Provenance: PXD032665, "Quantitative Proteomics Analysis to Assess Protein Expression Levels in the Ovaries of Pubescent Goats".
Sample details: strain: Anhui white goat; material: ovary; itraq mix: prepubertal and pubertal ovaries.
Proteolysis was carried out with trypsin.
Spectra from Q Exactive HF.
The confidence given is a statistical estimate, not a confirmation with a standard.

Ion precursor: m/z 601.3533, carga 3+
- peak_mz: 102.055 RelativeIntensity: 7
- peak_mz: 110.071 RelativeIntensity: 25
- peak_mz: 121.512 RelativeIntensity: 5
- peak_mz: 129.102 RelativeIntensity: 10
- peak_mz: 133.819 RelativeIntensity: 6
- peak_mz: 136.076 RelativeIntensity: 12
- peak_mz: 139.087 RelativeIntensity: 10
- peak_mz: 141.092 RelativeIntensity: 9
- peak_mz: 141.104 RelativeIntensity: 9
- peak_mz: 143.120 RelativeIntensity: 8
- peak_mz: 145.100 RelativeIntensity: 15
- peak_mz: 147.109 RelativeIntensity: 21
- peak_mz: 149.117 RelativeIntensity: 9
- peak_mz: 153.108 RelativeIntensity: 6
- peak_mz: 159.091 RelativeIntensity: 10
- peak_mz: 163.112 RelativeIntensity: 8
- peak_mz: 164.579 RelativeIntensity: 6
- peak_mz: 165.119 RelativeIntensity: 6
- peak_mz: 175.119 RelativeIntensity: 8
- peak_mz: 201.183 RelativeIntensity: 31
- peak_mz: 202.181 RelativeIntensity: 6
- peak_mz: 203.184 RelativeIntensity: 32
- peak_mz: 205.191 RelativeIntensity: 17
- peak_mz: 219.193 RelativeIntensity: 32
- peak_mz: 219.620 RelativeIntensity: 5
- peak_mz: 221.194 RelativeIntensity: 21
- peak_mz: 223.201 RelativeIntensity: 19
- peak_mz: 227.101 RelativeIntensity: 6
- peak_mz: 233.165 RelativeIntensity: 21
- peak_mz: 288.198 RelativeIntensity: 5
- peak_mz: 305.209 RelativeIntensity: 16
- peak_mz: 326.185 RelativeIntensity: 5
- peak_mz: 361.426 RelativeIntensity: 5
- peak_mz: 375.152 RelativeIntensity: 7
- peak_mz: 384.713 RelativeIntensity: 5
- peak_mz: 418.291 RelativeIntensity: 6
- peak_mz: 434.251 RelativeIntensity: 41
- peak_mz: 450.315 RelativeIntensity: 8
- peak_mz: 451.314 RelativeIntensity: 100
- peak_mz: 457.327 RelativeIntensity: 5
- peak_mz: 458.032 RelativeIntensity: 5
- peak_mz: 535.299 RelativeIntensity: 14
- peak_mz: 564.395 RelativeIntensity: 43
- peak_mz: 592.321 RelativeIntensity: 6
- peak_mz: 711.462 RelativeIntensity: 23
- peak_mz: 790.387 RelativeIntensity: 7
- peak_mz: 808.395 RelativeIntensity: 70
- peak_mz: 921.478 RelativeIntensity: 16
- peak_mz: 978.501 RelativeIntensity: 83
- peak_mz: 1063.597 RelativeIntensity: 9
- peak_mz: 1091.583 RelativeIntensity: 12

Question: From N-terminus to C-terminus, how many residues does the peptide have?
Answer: It has 11 residues.

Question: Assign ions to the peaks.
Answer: 102.055 is immonium E, 305.209 is cleaved tag, 434.251 is b1, 451.314 is y1, 535.299 is b2, 564.395 is y2, 592.321 is b3, 711.462 is y3, 790.387 is b5-H2O, 808.395 is b5, 921.478 is b6, 978.501 is b7, 1091.583 is b8

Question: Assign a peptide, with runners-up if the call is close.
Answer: (itraq8)-ETGTDLGIFIK(itraq8) 0.99

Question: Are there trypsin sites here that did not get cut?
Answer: No missed sites.

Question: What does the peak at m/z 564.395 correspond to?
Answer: m/z 564.395, ion y2, the last 2 residues (IK), charge 1+.

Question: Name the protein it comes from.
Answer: Partitioning defective 3 homolog B (PARD3B, A0A452DUP6), residues 353 to 363 (not unique: other genes encoding it, 2).